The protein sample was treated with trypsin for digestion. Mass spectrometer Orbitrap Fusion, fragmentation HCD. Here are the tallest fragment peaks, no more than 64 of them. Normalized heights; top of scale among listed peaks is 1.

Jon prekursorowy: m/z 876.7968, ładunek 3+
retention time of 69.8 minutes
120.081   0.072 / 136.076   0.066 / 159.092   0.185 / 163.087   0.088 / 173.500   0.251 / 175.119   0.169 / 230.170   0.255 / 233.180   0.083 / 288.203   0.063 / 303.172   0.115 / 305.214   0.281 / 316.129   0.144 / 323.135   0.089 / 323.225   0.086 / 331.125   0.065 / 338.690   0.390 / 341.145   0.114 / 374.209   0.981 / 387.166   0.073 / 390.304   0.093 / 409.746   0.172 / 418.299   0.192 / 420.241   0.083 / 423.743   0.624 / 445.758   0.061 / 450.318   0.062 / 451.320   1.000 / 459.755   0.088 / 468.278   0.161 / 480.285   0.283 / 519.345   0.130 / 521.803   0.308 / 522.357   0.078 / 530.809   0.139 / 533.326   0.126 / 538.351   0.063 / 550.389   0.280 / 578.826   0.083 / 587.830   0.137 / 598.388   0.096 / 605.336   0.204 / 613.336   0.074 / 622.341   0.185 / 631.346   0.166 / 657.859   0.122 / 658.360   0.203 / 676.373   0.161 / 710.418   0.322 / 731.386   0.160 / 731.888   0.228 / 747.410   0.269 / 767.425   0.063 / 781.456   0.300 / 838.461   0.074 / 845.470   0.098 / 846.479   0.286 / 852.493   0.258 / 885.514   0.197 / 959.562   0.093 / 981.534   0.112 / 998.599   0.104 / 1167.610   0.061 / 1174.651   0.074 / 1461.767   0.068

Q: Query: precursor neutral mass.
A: 2627.369 Da = 3 × (m/z − 1.00728).

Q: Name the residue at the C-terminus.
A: It is lysine (K).

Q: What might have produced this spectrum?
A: (+304.21)-YHAAVLTNSAEWEAAC(+57.02)VK(+304.21) (almost certain)

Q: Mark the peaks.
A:
- 451.32: y1+
- 550.39: y2+
- 710.42: y3+
- 781.46: y4+
- 852.49: y5+
- 981.53: y6+
- 1167.61: y7+
- 468.28: b1+
- 605.34: b2+
- 303.17: b2++
- 676.37: b3+
- 338.69: b3++
- 747.41: b4+
- 374.21: b4++
- 846.48: b5+
- 423.74: b5++
- 959.56: b6+
- 480.29: b6++
- 530.81: b7++
- 1174.65: b8+
- 587.83: b8++
- 631.35: b9++
- 1461.77: b11+
- 731.39: b11++
- 658.36: b3-H2O+
- 521.80: b7-H2O++
- 578.83: b8-H2O++
- 622.34: b9-H2O++
- 657.86: b10-H2O++
- 316.13: int. EW
- 387.17: int. AEW
- 136.08: immonium Y
- 159.09: immonium W
- 305.21: intact tag
- 731.89: b11++ isotope

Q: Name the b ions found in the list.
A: b1, b2, b3, b4, b5, b6, b7, b8, b9 and b11.